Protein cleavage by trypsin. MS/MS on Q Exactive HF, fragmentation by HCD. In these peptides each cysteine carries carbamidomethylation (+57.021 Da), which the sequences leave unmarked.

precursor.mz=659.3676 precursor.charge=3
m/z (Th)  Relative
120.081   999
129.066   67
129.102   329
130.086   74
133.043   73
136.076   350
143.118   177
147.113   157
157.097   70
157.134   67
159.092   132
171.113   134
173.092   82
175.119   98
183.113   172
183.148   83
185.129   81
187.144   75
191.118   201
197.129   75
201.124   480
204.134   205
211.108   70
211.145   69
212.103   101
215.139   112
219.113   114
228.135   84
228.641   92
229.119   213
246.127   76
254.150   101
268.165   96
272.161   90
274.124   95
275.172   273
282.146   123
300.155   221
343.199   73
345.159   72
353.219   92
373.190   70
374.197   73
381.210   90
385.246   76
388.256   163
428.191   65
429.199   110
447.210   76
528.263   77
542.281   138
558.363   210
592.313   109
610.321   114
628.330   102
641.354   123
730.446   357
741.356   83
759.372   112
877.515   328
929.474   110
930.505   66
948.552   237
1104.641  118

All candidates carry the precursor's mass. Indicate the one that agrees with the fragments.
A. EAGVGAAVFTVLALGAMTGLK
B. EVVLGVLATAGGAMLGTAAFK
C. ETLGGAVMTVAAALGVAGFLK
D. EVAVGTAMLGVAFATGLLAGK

Answer: D
Compare the matched b and y ions: 1 for A, 3 for B, 5 for C and 14 for D.

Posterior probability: 0.99
Peaks accounted for: 120.08 -> immonium F, 201.12 -> a(2), 730.45 -> y(8), 129.10 -> y(1)-H2O, 877.52 -> y(9), 275.17 -> y(3), 948.55 -> y(10), 300.16 -> b(3), 229.12 -> b(2), 558.36 -> y(6), 204.13 -> y(2), 191.12 -> int. AF-CO, 143.12 -> int. VA-CO, 388.26 -> y(4), 147.11 -> y(1), 171.11 -> int. VA, 282.15 -> b(3)-H2O, 1104.64 -> y(12), 219.11 -> int. AF, 610.32 -> b(7)-H2O, 759.37 -> b(8), 929.47 -> b(10), 628.33 -> b(7), 381.21 -> b(4)-H2O, 272.16 -> a(3), 228.14 -> int. AVG, 741.36 -> b(8)-H2O, 173.09 -> int. TA, 185.13 -> int. LA, 385.25 -> int. TGLL, 130.09 -> y(1)-NH3, 343.20 -> int. ATGL, 373.19 -> int. AMLG, 211.11 -> b(2)-H2O, 157.10 -> int. VG, 129.07 -> int. AG, 157.13 -> int. LA-CO